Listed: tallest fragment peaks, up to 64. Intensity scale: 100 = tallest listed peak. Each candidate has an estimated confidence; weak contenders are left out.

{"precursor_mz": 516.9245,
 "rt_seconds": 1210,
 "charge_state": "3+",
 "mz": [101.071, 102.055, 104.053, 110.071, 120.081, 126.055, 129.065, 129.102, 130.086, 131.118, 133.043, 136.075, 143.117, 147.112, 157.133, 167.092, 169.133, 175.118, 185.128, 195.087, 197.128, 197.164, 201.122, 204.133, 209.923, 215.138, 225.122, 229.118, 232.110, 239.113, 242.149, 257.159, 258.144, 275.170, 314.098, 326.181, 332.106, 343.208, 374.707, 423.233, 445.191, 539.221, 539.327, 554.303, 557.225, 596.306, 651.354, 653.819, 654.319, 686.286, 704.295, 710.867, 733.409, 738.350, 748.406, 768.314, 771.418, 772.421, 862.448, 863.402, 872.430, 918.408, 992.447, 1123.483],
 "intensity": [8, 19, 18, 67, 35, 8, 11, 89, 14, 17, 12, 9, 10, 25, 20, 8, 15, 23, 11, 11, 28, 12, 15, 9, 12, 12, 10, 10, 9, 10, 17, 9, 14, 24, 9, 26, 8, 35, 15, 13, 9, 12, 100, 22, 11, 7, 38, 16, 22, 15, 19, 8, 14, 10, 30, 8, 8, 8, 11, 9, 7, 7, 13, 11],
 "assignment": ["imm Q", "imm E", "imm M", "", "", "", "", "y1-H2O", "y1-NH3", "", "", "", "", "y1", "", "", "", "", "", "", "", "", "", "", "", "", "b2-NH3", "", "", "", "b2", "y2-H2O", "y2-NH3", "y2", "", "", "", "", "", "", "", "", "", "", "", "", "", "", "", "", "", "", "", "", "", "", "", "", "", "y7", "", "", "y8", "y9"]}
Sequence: IQALMEESEKDQK, probability 99%
PTMs: none | Calculated mass: 1547.7501 Da | Bonds covered: 6 of 12 | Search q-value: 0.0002 | Protein match: GRIP and coiled-coil domain-containing protein 2-like (LOC116301995, A0A6P8IJG5) | Location: 1343-1355

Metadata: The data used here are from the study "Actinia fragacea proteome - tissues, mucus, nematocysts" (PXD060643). The sample under study is from Actinia fragacea. Recorded for this sample: extract: SDT buffer protein extract, trypsin digest. Proteolysis was carried out with trypsin. The spectra were recorded on Q Exactive HF.